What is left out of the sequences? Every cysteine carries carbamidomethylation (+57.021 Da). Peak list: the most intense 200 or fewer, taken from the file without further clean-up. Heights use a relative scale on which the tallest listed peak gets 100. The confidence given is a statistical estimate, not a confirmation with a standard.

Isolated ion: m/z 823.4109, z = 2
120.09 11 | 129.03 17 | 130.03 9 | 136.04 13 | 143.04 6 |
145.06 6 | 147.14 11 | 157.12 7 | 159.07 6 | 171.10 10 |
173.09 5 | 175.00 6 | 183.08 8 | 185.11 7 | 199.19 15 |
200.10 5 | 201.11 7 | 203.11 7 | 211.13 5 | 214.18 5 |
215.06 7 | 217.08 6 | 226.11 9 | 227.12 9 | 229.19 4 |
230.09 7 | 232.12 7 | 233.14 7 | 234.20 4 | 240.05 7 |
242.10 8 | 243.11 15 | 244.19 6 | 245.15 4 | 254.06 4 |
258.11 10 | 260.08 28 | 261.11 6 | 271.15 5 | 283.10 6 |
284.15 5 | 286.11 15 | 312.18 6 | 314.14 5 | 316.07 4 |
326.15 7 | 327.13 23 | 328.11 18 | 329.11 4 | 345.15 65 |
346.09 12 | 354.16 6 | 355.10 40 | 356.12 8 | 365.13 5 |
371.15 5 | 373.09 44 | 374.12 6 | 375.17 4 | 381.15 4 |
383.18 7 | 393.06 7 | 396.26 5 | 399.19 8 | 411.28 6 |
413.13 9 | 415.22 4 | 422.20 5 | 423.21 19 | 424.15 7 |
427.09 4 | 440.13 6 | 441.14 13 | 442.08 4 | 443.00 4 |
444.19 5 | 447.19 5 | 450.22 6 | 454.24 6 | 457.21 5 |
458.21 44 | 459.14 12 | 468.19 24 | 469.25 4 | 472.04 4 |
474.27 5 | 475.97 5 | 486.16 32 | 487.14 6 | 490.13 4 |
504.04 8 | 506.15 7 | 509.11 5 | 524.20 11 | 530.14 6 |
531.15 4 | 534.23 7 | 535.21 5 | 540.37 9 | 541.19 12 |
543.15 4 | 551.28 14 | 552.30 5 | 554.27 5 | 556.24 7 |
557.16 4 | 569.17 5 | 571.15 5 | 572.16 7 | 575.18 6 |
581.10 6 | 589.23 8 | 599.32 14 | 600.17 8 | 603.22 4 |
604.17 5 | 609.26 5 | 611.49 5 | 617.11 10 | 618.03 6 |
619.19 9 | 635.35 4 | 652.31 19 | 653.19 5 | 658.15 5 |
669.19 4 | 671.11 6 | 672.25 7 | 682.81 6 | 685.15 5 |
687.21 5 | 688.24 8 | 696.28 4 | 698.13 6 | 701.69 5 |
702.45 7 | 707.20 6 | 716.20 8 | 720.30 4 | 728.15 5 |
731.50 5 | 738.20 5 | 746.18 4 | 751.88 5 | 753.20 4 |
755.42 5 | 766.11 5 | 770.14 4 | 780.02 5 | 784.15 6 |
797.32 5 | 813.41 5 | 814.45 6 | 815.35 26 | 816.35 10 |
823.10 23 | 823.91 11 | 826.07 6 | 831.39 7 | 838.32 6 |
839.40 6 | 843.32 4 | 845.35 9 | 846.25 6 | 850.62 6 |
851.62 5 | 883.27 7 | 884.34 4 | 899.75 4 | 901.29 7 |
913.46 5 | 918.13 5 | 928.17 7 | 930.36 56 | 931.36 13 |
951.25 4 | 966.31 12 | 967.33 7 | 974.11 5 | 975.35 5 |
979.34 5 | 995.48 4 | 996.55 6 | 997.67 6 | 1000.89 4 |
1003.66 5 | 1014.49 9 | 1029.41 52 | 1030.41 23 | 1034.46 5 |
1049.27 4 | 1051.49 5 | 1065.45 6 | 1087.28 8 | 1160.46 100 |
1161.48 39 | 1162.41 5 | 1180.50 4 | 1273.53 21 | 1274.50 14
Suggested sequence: SN(deam)GLIMVDYTQYLK
Match confidence: 0.98
Not ruled out: none in contention
Calculated monoisotopic mass: 1644.8069 Da
Explained intensity: 45%
Bond coverage: 9 of 13
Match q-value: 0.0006
From protein: Protein suppressor of sable (su(sable), P22293)
Organism: Drosophila melanogaster
Residues the ladder does not order: S1-L4, Y12-L13
Assigned peaks: {"147.14": "y(1)", "423.21": "y(3)", "551.28": "y(4)", "652.31": "y(5)", "815.35": "y(6)", "930.36": "y(7)", "1029.41": "y(8)", "1160.46": "y(9)", "1273.53": "y(10)", "373.09": "b(4)", "486.16": "b(5)", "617.11": "b(6)", "716.20": "b(7)", "831.39": "b(8)", "129.03": "y(1)-H2O", "242.10": "y(2)-H2O", "534.23": "y(4)-NH3", "797.32": "y(6)-H2O", "355.10": "b(4)-H2O", "468.19": "b(5)-H2O", "599.32": "b(6)-H2O", "175.00": "a(2)", "345.15": "a(4)", "458.21": "a(5)", "589.23": "a(6)", "243.11": "y(2)-NH3 or b(3)-NH3", "260.08": "y(2) or b(3)", "136.04": "immonium Y", "374.12": "b(4) 13C", "424.15": "y(3) 13C", "487.14": "b(5) 13C", "552.30": "y(4) 13C", "653.19": "y(5) 13C", "816.35": "y(6) 13C", "931.36": "y(7) 13C", "1030.41": "y(8) 13C", "1161.48": "y(9) 13C", "1274.50": "y(10) 13C"}

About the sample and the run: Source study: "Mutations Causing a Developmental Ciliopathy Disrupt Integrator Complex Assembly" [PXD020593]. Organisms in this study: Drosophila melanogaster and Homo sapiens. The sample was digested using trypsin. The data come from Orbitrap Fusion. Expect fragment mass errors of up to 0.5 m/z.